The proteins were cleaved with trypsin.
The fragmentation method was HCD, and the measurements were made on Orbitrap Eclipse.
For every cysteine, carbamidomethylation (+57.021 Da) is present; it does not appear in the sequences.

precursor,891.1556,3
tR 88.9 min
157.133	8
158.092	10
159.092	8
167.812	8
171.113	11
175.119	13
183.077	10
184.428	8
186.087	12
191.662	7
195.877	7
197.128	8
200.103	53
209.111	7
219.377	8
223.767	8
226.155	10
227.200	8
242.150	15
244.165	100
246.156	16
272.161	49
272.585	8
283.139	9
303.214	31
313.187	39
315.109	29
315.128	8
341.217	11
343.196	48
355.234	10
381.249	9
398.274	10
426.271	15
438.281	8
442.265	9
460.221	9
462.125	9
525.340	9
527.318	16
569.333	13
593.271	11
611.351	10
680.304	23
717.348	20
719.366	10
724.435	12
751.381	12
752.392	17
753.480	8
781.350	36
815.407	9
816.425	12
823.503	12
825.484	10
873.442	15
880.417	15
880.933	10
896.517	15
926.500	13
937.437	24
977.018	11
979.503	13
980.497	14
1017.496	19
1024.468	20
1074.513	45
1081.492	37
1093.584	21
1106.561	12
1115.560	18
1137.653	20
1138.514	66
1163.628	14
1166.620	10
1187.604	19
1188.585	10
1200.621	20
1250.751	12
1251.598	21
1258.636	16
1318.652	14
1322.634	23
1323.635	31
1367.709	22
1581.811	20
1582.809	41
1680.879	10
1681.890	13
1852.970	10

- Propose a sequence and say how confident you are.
    AQLLTAGAGLLGALVAIGGSGVTSAM(+15.99)EAR: 99%

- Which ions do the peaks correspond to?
  - y1, 175.119
- y2, 246.156
- y5, 593.271
- y6, 680.304
- y7, 781.350
- y8, 880.417
- y9, 937.437
- y10, 1024.468
- y11, 1081.492
- y12, 1138.514
- y13, 1251.598
- y14, 1322.634
- b2, 200.103
- b3, 313.187
- b4, 426.271
- b5, 527.318
- b10, 896.517
- b13, 1137.653
- b14, 1250.751
- y1-NH3, 158.092
- y7-CH4SO, 717.348
- y8-CH4SO, 816.425
- y9-CH4SO, 873.442
- y9-H2O 2+, 460.221
- y11-CH4SO, 1017.496
- y12-CH4SO, 1074.513
- y13-CH4SO, 1187.604
- y14-CH4SO, 1258.636
- b2-NH3, 183.077
- a4, 398.274
- int GAG, 186.087
- int AGL, 242.150
- int GLLG, 341.217
- int LTAG, 343.196
- int QLL, 355.234
- y14 13C, 1323.635

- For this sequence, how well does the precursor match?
  The calculated m/z is 891.1531, so the error is +2.8 ppm.